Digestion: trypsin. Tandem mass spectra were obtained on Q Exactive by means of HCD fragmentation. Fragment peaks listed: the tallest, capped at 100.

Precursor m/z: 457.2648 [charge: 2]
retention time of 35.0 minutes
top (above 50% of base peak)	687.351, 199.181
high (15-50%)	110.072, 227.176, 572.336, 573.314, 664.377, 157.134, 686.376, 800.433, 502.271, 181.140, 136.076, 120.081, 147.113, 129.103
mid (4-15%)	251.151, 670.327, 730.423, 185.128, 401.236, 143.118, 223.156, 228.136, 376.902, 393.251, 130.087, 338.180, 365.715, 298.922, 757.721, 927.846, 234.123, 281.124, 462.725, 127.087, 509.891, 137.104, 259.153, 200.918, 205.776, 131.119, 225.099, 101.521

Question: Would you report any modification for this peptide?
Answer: Yes, it bears a heavy SILAC label on R8.

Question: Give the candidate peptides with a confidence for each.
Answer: LLNASAYR[Label:13C(6)]
Certainty: 99%

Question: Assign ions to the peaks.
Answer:
  136.076 immonium Y
  181.140 y1
  199.181 a2
  227.176 b2
  228.136 int. LN
  502.271 y4
  573.314 y5
  670.327 y6-NH3
  687.351 y6
  800.433 y7

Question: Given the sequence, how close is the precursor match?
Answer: The calculated m/z is 457.2635, so the error is +2.8 ppm.

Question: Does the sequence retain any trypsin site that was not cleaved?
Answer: Missed cleavages: none.

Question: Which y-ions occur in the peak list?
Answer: y1, y4, y5, y6 and y7.